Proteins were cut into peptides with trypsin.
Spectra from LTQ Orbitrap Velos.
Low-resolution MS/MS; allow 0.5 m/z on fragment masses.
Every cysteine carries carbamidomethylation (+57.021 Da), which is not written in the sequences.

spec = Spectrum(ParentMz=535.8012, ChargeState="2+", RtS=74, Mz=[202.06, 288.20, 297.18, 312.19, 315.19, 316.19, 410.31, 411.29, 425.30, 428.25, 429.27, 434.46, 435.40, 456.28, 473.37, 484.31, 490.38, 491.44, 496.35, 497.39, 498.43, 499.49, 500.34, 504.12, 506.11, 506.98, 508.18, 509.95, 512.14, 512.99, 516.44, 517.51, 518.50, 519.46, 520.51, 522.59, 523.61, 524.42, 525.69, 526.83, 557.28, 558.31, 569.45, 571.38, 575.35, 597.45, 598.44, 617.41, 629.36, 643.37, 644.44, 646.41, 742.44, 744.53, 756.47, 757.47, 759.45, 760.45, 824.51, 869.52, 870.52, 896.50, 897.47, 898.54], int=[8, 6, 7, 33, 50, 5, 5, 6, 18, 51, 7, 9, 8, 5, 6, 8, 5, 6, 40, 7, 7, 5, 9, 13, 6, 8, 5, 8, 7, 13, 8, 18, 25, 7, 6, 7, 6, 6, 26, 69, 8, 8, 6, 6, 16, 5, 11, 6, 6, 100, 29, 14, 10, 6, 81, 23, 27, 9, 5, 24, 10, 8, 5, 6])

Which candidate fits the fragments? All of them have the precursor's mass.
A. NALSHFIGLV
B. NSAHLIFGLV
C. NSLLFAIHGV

Answer: C

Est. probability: 99%
Marked peaks: 202.06 is b2 | 297.18 is b3-H2O | 312.19 is y3 | 315.19 is b3 | 410.31 is b4-H2O | 411.29 is b4-NH3 | 425.30 is y4 | 428.25 is b4 | 429.27 is b4 iso1 | 496.35 is y5 | 497.39 is y5 iso1 | 526.83 is p-H2O²⁺ | 557.28 is b5-H2O | 575.35 is b5 | 629.36 is b6-NH3 | 643.37 is y6 | 644.44 is y6 iso1 | 646.41 is b6 | 742.44 is b7-NH3 | 756.47 is y7 | 757.47 is y7 iso1 | 759.45 is b7 | 760.45 is b7 iso1 | 869.52 is y8 | 870.52 is y8 iso1 | 896.50 is b8 | 897.47 is b8 iso1